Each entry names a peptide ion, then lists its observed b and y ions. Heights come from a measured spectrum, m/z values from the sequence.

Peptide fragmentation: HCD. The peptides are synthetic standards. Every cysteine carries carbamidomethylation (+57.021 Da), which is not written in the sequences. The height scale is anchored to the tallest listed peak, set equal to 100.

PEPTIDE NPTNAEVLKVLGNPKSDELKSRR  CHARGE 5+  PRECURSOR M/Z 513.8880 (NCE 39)
175.119 : 27 (y1)
209.630 : 2 (y3 2+)
212.103 : 8 (b2)
273.677 : 2 (y4 2+)
313.151 : 4 (b3)
330.219 : 23 (y5 2+)
331.220 : 2 (y2)
394.741 : 32 (y6 2+)
405.898 : 34 (y10 3+)
418.252 : 5 (y3)
443.913 : 3 (y11 3+)
452.254 : 7 (y7 2+)
462.920 : 17 (y12 3+)
495.770 : 100 (y8 2+)
498.231 : 2 (b5)
500.614 : 42 (y13 3+)
533.637 : 36 (y14 3+)
546.347 : 2 (y4)
559.817 : 29 (y9 2+)
576.336 : 46 (y15 3+)
593.320 : 2 (b17 3+)
608.344 : 63 (y10 2+)
614.030 : 12 (y16 3+)
627.273 : 2 (b6)
647.053 : 7 (y17 3+)
665.365 : 9 (y11 2+)
690.067 : 5 (y18 3+)
693.876 : 82 (y12 2+)
713.746 : 6 (y19 3+)
750.418 : 72 (y13 2+)
785.443 : 2 (y21 3+)
788.474 : 6 (y6)
799.952 : 61 (y14 2+)
864.000 : 15 (y15 2+)
920.542 : 6 (y16 2+)
970.076 : 2 (y17 2+)
990.533 : 2 (y8)

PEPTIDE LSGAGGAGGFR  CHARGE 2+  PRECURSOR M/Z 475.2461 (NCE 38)
175.119 : 27 (y1)
201.123 : 21 (b2)
254.137 : 2 (y5 2+)
258.145 : 13 (b3)
311.159 : 1 (y7 2+)
322.187 : 3 (y2)
379.209 : 7 (y3)
436.230 : 38 (y4)
507.267 : 18 (y5)
564.289 : 34 (y6)
621.310 : 100 (y7)
692.347 : 21 (y8)
749.369 : 73 (y9)
836.401 : 66 (y10)

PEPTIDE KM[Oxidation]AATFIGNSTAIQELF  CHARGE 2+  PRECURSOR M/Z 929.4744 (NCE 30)
166.086 : 54 (y1)
276.138 : 11 (b2)
279.170 : 52 (y2)
347.175 : 11 (b3)
408.213 : 11 (y3)
418.212 : 31 (b4)
475.742 : 11 (b9 2+)
519.260 : 58 (b5)
536.271 : 35 (y4)
569.782 : 9 (b11 2+)
605.300 : 35 (b12 2+)
649.356 : 7 (y5)
661.842 : 21 (b13 2+)
666.328 : 41 (b6)
725.872 : 22 (b14 2+)
779.412 : 100 (b7)
790.393 : 77 (b15 2+)
821.440 : 4 (y7)
836.433 : 13 (b8)
846.935 : 6 (b16 2+)
950.476 : 24 (b9)
1037.508 : 16 (b10)
1079.537 : 4 (y10)
1138.556 : 20 (b11)
1192.621 : 12 (y11)
1209.593 : 61 (b12)
1322.677 : 55 (b13)
1339.689 : 4 (y12)
1450.736 : 5 (b14)

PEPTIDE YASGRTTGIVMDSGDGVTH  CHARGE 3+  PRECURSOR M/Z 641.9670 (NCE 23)
156.077 : 92 (y1)
207.111 : 27 (y4 2+)
235.108 : 18 (b2)
257.124 : 17 (y2)
397.693 : 6 (b8 2+)
413.214 : 14 (y4)
454.235 : 24 (b9 2+)
459.685 : 29 (y9 2+)
503.769 : 39 (b10 2+)
509.219 : 16 (y10 2+)
528.241 : 9 (y5)
569.290 : 14 (b11 2+)
585.263 : 34 (y6)
626.803 : 16 (b12 2+)
636.310 : 46 (b6)
670.319 : 13 (b13 2+)
672.295 : 51 (y7)
787.322 : 100 (y8)
794.379 : 19 (b8)
845.397 : 64 (y17 2+)
880.915 : 13 (y18 2+)
907.463 : 80 (b9)
918.362 : 73 (y9)
1006.532 : 65 (b10)
1017.431 : 10 (y10)